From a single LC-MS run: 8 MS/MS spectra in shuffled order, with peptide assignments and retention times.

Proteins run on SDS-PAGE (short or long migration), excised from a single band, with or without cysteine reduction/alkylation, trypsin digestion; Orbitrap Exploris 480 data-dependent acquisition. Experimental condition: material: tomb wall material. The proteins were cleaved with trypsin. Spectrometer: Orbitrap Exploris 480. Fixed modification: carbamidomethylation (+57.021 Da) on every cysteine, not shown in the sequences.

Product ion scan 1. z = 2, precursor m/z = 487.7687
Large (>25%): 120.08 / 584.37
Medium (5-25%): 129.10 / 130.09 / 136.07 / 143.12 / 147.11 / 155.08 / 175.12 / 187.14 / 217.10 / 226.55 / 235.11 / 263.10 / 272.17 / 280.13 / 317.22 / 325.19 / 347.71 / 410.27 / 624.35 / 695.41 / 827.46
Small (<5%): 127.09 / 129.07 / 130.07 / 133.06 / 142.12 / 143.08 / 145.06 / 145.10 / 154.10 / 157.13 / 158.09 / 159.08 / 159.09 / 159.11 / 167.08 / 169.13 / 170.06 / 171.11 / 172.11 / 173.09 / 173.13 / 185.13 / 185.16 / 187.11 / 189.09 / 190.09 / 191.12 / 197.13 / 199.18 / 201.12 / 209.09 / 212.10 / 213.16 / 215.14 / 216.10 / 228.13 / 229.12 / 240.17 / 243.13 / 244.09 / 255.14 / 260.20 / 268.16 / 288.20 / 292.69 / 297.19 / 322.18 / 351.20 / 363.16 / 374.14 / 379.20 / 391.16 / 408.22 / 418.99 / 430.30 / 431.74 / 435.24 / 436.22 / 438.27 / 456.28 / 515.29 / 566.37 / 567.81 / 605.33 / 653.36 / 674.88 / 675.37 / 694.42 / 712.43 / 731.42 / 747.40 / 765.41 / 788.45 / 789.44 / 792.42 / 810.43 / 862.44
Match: FDQPGLGLK, almost certain, 99%
Identified fragments:
imm(F) 120.08
PG-CO internal 127.09
y1-H2O 129.10
y1-NH3 130.09
GL-CO internal 143.12
y1 147.11
PG internal 155.08
GL internal 171.11
DQ-CO internal 216.10
GLG internal 228.13
a2 235.11
DQ internal 244.09
y2 260.20
b2 263.10
PGL internal 268.16
y6++ 292.69
y3 317.22
PGLG internal 325.19
a3 363.16
b3 391.16
y4 430.30
PGLGL internal 438.27
y6 584.37
y7-NH3 695.41
y7 712.43
y8-NH3 810.43
y8 827.46
RT: 45.9 min

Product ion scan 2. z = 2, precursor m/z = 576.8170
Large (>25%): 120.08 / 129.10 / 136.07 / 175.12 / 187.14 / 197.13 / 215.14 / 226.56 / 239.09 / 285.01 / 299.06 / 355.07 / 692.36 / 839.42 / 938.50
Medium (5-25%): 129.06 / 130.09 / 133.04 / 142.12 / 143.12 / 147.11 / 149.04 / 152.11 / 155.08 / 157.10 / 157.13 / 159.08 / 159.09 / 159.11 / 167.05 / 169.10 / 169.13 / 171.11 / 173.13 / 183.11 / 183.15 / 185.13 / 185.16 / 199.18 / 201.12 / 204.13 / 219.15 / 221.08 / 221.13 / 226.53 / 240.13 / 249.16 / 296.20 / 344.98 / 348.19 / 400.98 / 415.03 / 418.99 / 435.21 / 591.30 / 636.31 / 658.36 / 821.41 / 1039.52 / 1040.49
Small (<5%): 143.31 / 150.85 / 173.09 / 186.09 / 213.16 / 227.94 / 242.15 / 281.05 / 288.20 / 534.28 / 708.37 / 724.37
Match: LTVFTGVSGSGK, almost certain, 98%
Identified fragments:
imm(F) 120.08
y1-H2O 129.10
y1-NH3 130.09
y1 147.11
a2 187.14
b2-H2O 197.13
y2 204.13
b2 215.14
b3-H2O 296.20
y4 348.19
y5 435.21
y6 534.28
y7 591.30
y8 692.36
y9-H2O 821.41
y9 839.42
y10 938.50
y11 1039.52
RT: 46.1 min

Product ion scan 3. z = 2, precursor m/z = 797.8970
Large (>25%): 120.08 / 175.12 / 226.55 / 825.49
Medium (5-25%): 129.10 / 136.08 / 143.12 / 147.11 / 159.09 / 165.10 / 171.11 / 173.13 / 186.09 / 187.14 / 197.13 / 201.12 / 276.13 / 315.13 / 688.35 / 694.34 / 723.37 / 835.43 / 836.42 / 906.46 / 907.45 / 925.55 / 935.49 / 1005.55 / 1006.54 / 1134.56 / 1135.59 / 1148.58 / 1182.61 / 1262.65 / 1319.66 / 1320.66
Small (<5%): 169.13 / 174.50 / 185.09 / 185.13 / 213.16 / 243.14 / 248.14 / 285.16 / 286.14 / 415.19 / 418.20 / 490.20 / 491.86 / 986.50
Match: FQGQEVAFVVAEDR, almost certain, 99%
Identified fragments:
imm(F) 120.08
y1 175.12
a2 248.14
b2 276.13
GQE internal 315.13
y6 688.35
y7 835.43
y8 906.46
b8 907.45
y9 1005.55
y10 1134.56
y11 1262.65
y12 1319.66
y12 M+1 1320.66
RT: 65.9 min

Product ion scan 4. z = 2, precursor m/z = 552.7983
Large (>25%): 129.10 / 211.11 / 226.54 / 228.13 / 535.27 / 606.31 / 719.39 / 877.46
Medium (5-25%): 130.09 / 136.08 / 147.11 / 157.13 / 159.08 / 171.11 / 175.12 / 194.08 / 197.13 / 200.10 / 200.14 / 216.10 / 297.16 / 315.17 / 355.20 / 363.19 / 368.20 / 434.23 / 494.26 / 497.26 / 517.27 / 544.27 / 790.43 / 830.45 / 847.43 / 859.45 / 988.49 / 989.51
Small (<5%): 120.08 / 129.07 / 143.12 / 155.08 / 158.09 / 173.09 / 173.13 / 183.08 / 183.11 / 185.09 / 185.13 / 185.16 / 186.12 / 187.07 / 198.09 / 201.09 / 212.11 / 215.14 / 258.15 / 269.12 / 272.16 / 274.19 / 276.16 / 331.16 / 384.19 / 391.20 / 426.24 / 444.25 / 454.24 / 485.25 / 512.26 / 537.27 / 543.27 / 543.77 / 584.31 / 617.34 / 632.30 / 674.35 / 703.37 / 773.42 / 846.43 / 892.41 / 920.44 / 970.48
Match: VQSALATASEK, almost certain, 99%
Identified fragments:
y1-H2O 129.10
y1-NH3 130.09
y1 147.11
AT-H2O internal 155.08
AL-CO internal 157.13
SA internal 159.08
AT internal 173.09
AL internal 185.13
QS-H2O internal 198.09
a2 200.14
b2-NH3 211.11
QS internal 216.10
b2 228.13
y2-H2O 258.15
y2 276.16
b3-H2O 297.16
b3 315.17
ATAS internal 331.16
y3 363.19
b4-H2O 368.20
y4 434.23
y10-H2O++ 494.26
y5-H2O 517.27
y5 535.27
y6 606.31
y7 719.39
y8 790.43
y9-H2O 859.45
y9 877.46
y10-NH3 988.49
RT: 18.1 min

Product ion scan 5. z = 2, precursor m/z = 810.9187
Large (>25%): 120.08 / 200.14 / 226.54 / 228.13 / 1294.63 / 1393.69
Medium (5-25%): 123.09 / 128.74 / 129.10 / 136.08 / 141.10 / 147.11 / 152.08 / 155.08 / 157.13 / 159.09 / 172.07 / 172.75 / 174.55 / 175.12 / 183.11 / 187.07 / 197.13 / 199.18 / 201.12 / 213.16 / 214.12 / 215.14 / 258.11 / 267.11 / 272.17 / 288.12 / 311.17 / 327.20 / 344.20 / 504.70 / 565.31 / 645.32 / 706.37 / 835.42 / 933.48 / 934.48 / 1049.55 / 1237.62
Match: NIVGGMTLEETLTSR, almost certain, 99%
Identified fragments:
y1 175.12
a2 200.14
VGG internal 214.12
b2 228.13
b3 327.20
y6 706.37
y7 835.42
y9 1049.55
y11 1237.62
y12 1294.63
y13 1393.69
RT: 73.2 min

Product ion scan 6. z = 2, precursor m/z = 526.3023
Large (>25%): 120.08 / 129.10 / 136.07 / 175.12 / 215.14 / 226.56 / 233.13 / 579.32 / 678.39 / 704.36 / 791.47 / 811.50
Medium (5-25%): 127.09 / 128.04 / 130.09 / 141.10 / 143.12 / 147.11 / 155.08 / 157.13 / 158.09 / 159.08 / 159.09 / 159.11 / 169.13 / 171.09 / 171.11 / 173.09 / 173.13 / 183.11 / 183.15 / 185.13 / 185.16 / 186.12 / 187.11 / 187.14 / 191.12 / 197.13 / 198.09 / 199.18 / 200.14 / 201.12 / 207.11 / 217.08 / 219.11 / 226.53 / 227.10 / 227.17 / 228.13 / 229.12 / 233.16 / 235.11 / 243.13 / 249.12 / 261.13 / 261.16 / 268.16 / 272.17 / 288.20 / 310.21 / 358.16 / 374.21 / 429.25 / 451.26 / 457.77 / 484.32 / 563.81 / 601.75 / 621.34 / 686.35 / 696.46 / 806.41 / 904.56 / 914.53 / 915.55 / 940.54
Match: M(ox)LIVAGYLR, almost certain, 99%
Identified fragments:
imm(Y) 136.07
y1-NH3 158.09
y1 175.12
b2-CH4SO 197.13
VAG internal 228.13
a2 233.13
b2 261.13
y2 288.20
b3-CH4SO 310.21
b3 374.21
y3 451.26
y5 579.32
y6 678.39
y7 791.47
y8 904.56
RT: 63.7 min

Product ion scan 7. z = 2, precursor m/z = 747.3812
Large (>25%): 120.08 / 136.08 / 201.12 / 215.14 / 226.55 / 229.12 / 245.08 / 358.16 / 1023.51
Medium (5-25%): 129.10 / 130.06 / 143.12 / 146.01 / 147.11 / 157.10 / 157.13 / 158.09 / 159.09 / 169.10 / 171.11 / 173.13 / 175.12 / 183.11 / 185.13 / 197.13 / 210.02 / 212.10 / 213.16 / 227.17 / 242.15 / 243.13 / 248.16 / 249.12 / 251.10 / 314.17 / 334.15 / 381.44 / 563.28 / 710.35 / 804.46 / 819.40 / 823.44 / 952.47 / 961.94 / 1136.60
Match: IDEIAEIFWETK, almost certain, 99%
Identified fragments:
imm(F) 120.08
y1-H2O 129.10
y1 147.11
IA-CO internal 157.13
imm(W) 159.09
IA internal 185.13
a2 201.12
EI-CO internal 215.14
b2 229.12
EI internal 243.13
DE internal 245.08
y2 248.16
EIA internal 314.17
FW internal 334.15
b3 358.16
y4 563.28
y5 710.35
y6 823.44
y7 952.47
y8 1023.51
y9 1136.60
RT: 94.2 min

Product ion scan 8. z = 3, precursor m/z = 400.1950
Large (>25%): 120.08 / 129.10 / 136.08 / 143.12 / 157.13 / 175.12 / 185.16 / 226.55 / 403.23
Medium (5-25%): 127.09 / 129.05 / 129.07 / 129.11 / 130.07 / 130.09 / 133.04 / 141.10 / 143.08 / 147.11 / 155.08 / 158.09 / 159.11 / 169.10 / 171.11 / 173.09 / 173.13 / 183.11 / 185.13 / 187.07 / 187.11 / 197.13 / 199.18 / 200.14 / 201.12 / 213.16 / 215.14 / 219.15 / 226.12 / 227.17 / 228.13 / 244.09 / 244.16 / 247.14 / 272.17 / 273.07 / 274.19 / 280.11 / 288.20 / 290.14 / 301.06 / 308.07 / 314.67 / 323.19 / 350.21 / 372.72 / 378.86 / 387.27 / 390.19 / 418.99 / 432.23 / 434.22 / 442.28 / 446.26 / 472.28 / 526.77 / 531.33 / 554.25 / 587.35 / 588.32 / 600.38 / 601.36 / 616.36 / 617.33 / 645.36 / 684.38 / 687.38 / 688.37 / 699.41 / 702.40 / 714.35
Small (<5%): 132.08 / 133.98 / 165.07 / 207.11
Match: M(ox)CFVNKLDR, almost certain, 99%
Identified fragments:
imm(F) 120.08
imm(R) 129.11
imm(C(cam)) 133.04
y1-NH3 158.09
y1 175.12
y2 290.14
b2 308.07
y5-NH3++ 314.67
y5++ 323.19
y6++ 372.72
precursor-CH4SO+++ 378.86
y3 403.23
y7++ 446.26
y4 531.33
y5 645.36
RT: 22.4 min